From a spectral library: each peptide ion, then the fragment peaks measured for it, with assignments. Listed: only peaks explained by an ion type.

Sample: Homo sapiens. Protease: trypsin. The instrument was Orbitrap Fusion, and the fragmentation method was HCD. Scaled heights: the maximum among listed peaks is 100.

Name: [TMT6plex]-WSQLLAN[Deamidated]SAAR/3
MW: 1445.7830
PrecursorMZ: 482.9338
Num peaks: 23
158.092 11 y1-NH3
159.076 6 internal SA
175.119 38 y1
229.129 13 y2-NH3
230.169 27 tag ion
246.156 6 y2
317.192 9 y3
386.214 6 y4-H2O
388.252 8 a1
404.224 81 y4
485.269 13 b2-H2O
502.219 5 y5-NH3
503.283 31 b2
519.251 55 y5
572.273 5 y6-H2O
573.260 5 y6-NH3
590.287 71 y6
603.344 27 a3
613.326 10 b3-H2O
631.338 100 b3
703.369 15 y7
716.429 15 a4
744.421 41 b4
Match probability: 99%

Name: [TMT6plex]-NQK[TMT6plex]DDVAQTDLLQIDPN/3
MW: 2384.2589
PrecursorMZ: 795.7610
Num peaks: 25
133.061 9 y1
213.087 17 y2-NH3
230.113 82 y2
230.169 8 tag ion
242.150 6 internal LQ
327.130 2 y3-H2O
344.213 2 b1
345.140 12 y3
357.177 2 internal QID
472.780 10 b4^2+
530.295 31 b5^2+
579.829 11 b6^2+
615.347 16 b7^2+
679.377 15 b8^2+
729.904 6 b9^2+
778.411 7 b10-H2O^2+
778.905 11 b10-NH3^2+
787.415 100 b10^2+
843.957 21 b11^2+
900.498 6 b12^2+
944.558 3 b4
1059.583 6 b5
1158.650 3 b6
1229.686 4 b7
1573.810 4 b10
Match probability: 99%

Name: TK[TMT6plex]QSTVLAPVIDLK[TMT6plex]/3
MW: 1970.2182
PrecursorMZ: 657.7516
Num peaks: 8
376.274 100 y1
437.772 17 b6^2+
489.358 18 y2
494.314 18 b7^2+
529.833 17 b8^2+
604.385 15 y3
717.470 11 y4
987.622 9 b7
Match probability: 90%

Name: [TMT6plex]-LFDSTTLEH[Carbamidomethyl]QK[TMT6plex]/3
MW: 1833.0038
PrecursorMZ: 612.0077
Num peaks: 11
230.169 100 tag ion
343.256 12 b1
349.709 29 y3^2+
376.274 48 y1
487.303 14 y2-NH3
504.333 38 y2
605.346 16 b3
698.410 17 y3
876.458 15 b6-H2O
894.476 13 b6
1136.599 16 b8
Match probability: 90%